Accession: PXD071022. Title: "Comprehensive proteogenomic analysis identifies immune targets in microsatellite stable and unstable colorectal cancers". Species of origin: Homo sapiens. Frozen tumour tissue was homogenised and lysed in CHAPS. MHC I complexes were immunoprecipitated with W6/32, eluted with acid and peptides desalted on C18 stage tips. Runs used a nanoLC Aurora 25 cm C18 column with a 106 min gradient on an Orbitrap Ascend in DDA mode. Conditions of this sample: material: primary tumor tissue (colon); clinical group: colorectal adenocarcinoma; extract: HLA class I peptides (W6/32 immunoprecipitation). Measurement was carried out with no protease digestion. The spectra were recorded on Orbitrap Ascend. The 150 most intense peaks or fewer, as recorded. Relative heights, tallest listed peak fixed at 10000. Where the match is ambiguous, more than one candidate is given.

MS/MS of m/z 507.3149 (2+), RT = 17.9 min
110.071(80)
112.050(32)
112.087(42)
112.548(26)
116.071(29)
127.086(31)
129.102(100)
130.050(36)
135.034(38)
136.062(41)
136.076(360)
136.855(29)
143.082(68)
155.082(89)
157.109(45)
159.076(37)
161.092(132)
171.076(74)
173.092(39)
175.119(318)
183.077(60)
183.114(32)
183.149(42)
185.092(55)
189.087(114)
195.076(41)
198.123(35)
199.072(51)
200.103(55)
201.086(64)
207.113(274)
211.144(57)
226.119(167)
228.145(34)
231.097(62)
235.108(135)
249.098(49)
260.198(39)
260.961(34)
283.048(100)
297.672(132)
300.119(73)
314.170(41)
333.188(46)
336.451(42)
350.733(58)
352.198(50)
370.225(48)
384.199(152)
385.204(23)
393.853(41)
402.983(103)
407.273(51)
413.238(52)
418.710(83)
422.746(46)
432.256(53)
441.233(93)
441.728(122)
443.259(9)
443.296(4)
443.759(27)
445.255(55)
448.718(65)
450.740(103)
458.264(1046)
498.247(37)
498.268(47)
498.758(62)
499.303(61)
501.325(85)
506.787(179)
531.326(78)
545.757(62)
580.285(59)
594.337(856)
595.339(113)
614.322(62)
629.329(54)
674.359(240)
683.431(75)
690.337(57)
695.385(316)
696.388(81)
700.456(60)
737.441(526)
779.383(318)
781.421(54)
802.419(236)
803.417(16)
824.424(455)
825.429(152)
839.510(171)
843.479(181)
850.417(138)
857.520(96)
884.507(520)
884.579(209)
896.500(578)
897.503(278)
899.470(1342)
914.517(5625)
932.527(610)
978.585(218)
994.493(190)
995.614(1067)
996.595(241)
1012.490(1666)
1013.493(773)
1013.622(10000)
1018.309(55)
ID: EAIAKGIRR
Assignment confidence: uncertain, 50%
Lower-ranked matches: EVKTPKRR, outside chance, 5%
Peak assignments, assuming the first:
imm. R-NH3: 112.09
y1-H2O: 157.11
a2: 173.09
y1: 175.12
b2-H2O: 183.08
b2: 201.09
b3: 314.17
y6++: 350.73
y7++: 407.27
y4: 501.33
y6-NH3: 683.43
y6: 700.46
b8: 839.51
y8: 884.58
prec: 1013.62